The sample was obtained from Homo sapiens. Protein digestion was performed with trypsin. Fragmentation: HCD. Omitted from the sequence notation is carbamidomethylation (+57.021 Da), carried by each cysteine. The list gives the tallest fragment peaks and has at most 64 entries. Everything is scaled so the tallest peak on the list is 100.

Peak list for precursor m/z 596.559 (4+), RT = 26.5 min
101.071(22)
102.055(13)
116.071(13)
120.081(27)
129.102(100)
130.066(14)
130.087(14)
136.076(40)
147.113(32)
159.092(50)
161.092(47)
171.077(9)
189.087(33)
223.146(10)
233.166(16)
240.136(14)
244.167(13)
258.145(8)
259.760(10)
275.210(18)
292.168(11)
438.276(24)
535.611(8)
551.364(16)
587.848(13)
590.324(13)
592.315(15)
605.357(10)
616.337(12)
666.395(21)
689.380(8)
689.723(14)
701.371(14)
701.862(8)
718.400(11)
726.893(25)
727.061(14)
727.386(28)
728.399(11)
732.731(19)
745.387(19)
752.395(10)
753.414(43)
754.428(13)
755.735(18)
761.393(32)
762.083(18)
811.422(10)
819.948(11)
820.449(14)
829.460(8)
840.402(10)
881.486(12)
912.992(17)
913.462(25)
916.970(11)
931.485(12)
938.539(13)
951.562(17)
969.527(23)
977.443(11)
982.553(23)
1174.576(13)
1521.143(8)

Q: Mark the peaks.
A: Imm-Q 101.071; Imm-E 102.055; y1-18 129.102; y1-17 130.087; Imm-Y 136.076; y1 147.113; Imm-W 159.092; a2 161.092; b2-18 171.077; b2 189.087; y2 275.210; y3 438.276; y4 551.364; precursor-17^4+ 592.315; y10^2+ 605.357; b6 616.337; y5 666.395; y17^3+ 689.380; b12^2+ 701.371; y12^2+ 726.893; b7 745.387; y6 753.414; y19^3+ 761.393; y13-17^2+ 811.422; y13^2+ 819.948; y13^2+ 13C 820.449; y7 881.486; b8-18 913.462; y16^2+ 969.527

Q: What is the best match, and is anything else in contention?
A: TSEKLGEWNEKVTQSDLYKK
Certainty: 0.99
Other candidates: n/a

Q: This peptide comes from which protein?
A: Tumor protein D54 (TPD52L2, O43399), residues 109 to 128.

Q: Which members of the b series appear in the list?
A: b2, b6, b7 and b12.

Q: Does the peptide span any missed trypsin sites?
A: 3; cleavage was missed after K4, K11 and K19.